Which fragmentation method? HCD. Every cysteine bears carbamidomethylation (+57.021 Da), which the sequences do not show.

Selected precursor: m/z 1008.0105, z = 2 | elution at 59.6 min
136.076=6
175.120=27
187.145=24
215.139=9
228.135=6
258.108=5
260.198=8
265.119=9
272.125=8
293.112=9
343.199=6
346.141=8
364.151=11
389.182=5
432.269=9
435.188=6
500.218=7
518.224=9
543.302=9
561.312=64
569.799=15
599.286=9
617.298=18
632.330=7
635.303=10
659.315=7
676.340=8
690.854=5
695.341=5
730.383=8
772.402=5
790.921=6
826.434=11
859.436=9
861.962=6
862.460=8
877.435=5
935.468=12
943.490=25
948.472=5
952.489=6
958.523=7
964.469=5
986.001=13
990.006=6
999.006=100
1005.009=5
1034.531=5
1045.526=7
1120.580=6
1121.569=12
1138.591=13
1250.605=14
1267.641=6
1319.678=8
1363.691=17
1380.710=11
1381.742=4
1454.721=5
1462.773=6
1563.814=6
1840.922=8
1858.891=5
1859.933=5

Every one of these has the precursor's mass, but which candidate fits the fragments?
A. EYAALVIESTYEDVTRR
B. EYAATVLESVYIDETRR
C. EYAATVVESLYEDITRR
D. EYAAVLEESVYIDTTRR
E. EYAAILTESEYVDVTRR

B; EYAATVLESVYIDETRR. Totals of matched b and y ions: 10 for A, 22 for B, 14 for C, 10 for D and 10 for E.

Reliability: 0.99
Ion assignments: 999.006 -> prec-H2O^2 | 561.312 -> y4 | 175.120 -> y1 | 943.490 -> y16^2 | 617.298 -> b6-H2O | 1363.691 -> y11-NH3 | 569.799 -> y9^2 | 1250.605 -> y10-NH3 | 1138.591 -> y9 | 1121.569 -> y9-NH3 | 935.468 -> y7-NH3 | 364.151 -> b3 | 826.434 -> y14^2 | 1380.710 -> y11 | 635.303 -> b6 | 543.302 -> y4-H2O | 518.224 -> b5-H2O | 293.112 -> b2 | 265.119 -> a2 | 432.269 -> y3 | 730.383 -> b7-H2O | 862.460 -> y15^2+i | 676.340 -> y5 | 346.141 -> b3-H2O | 1840.922 -> b16 | 1045.526 -> b10-H2O | 659.315 -> y5-NH3 | 861.962 -> y15^2 | 1120.580 -> y9-H2O | 952.489 -> y7 | 343.199 -> int(AATV) | 1563.814 -> y13-NH3 | 1462.773 -> y12-NH3 | 435.188 -> b4 | 790.921 -> y13^2 | 1267.641 -> y10 | 136.076 -> imm. Y | 1454.721 -> b13 | 772.402 -> y6-NH3 | 1034.531 -> y8-NH3 | 964.469 -> b9 | 690.854 -> y11^2 | 877.435 -> b8